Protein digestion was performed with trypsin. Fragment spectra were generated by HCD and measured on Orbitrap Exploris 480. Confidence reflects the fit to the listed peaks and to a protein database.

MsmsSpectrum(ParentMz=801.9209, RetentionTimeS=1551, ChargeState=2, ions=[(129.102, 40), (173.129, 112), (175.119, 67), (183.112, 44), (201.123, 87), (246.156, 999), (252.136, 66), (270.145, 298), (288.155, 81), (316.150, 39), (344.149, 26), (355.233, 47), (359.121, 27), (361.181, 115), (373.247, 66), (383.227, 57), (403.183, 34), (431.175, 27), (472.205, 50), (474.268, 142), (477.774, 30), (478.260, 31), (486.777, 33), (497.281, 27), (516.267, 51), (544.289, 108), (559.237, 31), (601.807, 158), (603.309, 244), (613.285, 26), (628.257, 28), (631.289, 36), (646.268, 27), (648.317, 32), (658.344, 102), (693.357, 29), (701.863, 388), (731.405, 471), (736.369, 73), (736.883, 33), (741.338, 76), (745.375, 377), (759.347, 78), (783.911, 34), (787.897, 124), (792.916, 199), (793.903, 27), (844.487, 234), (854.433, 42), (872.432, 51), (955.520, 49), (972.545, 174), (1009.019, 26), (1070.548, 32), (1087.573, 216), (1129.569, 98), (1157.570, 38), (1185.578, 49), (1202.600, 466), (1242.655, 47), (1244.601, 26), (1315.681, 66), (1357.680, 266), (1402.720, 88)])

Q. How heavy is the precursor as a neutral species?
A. 1601.827 Da, from (m/z − 1.00728) × 2.

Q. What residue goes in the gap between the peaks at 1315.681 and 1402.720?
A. The residue matching the gap of 87.039 is serine (S), residue mass 87.032.

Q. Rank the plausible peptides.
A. LSSIDDQIKEIDAR [almost certain]

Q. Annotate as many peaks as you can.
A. 175.12 = y1; 246.16 = y2; 361.18 = y3; 474.27 = y4; 603.31 = y5; 731.41 = y6; 844.49 = y7; 972.55 = y8; 486.78 = y8(2+); 1087.57 = y9; 544.29 = y9(2+); 1202.60 = y10; 601.81 = y10(2+); 1315.68 = y11; 658.34 = y11(2+); 1402.72 = y12; 701.86 = y12(2+); 745.38 = y13(2+); 201.12 = b2; 288.16 = b3; 516.27 = b5; 631.29 = b6; 759.35 = b7; 872.43 = b8; 1129.57 = b10; 1242.66 = b11; 1357.68 = b12; 955.52 = y8-NH3; 477.77 = y8-H2O(2+); 478.26 = y8-NH3(2+); 1070.55 = y9-NH3; 1185.58 = y10-NH3; 693.36 = y12-NH3(2+); 736.37 = y13-H2O(2+); 183.11 = b2-H2O; 270.15 = b3-H2O; 383.23 = b4-H2O; 613.29 = b6-H2O; 741.34 = b7-H2O; 854.43 = b8-H2O; 173.13 = a2; 792.92 = prec-H2O(2+); 316.15 = int. SID; 359.12 = int. DDQ; 403.18 = int. SSID; 431.18 = int. SIDD; 472.21 = int. IDDQ

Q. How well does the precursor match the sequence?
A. Referenced to the computed m/z of 801.9203, the error is +0.7 ppm.

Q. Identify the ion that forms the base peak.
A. The peak at m/z 246.156 belongs to y2, i.e. the last 2 residues (AR), charge 1+.

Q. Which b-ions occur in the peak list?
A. b2, b3, b5, b6, b7, b8, b10, b11 and b12.